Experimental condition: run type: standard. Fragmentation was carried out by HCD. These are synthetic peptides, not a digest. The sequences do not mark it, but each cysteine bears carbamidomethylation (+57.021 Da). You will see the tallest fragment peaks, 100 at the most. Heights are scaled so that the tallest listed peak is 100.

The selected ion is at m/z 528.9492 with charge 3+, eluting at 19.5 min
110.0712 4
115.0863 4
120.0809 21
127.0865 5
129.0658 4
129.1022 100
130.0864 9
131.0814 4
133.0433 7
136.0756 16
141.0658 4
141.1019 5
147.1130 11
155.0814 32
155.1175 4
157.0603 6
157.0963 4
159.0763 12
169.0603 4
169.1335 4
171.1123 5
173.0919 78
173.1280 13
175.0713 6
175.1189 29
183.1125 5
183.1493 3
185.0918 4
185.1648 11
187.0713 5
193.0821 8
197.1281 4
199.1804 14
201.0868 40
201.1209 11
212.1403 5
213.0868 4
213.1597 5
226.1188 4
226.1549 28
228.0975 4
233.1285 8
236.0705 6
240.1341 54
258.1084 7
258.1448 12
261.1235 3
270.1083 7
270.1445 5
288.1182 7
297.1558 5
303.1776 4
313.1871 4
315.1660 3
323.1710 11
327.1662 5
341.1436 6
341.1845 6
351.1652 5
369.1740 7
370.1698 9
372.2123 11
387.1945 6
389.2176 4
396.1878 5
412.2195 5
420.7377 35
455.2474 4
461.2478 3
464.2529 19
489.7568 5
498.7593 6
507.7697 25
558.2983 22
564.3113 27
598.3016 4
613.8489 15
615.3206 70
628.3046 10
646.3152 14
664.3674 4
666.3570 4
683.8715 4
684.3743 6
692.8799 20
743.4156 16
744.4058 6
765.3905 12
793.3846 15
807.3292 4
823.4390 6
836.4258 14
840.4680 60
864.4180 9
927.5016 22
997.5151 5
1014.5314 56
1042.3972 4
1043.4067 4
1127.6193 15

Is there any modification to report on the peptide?
No modification to report.

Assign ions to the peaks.
y1 175.1189
y2 303.1776
y4 461.2478
y5 558.2983
y6 615.3206
y7 743.4156
y7++ 372.2123
y8 840.4680
y8++ 420.7377
y9 927.5016
y9++ 464.2529
y10 1014.5314
y10++ 507.7697
y11 1127.6193
y11++ 564.3113
y12++ 613.8489
y13++ 664.3674
y14++ 692.8799
b2 201.0868
b3 258.1084
y8-NH3 823.4390
y9-H2O++ 455.2474
y10-H2O++ 498.7593
y14-H2O++ 683.8715
b4-H2O 341.1436
a2 173.0919
internal GP-CO 127.0865
internal GT-CO 131.0814
internal GT-H2O 141.0658
internal GP 155.0814
internal SS-H2O 157.0603
internal SP-CO 157.0963
internal GT 159.0763
internal EG-H2O 169.0603
internal SS 175.0713
internal SP 185.0918
internal VI-CO 185.1648
internal EG 187.0713
internal VI 213.1597
internal PK 226.1549
internal GTV-H2O 240.1341
internal GTV 258.1448
internal EGT-H2O 270.1083
internal EGT 288.1182
internal SPK 313.1871
y14-H2O++ 13C 684.3743

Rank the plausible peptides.
AEGTVISSPKGPSAQR - confident, 99%